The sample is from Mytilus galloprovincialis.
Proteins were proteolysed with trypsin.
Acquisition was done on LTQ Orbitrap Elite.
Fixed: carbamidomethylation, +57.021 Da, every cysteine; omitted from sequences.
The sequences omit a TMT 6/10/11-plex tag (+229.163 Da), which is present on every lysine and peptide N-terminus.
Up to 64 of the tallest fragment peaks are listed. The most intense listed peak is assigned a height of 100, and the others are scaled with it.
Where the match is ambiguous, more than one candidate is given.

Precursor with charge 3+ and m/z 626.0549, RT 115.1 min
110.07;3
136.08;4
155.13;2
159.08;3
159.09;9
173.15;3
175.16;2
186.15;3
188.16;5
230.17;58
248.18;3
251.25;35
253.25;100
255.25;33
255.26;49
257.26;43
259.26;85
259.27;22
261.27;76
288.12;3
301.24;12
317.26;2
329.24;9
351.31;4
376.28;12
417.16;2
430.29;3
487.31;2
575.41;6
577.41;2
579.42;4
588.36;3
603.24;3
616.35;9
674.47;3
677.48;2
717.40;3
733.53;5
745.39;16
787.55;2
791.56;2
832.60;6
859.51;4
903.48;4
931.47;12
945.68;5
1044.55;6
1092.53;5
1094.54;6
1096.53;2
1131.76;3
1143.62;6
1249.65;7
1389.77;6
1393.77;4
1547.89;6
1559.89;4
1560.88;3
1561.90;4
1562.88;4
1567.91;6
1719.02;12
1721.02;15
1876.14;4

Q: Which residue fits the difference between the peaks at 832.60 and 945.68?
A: That is a gap of 113.08, so it matches leucine or isoleucine (L/I) (residue mass 113.08).

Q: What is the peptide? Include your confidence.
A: VTGEEWLVKK
Conf.: 99%

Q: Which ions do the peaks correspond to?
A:
159.09 immonium W
230.17 tag ion
301.24 a1
329.24 b1
376.28 y1
430.29 b2
487.31 b3
588.36 a4
616.35 b4
717.40 a5
733.53 y2
745.39 b5
832.60 y3
903.48 a6
931.47 b6
945.68 y4
1044.55 b7
1131.76 y5
1143.62 b8
1876.14 p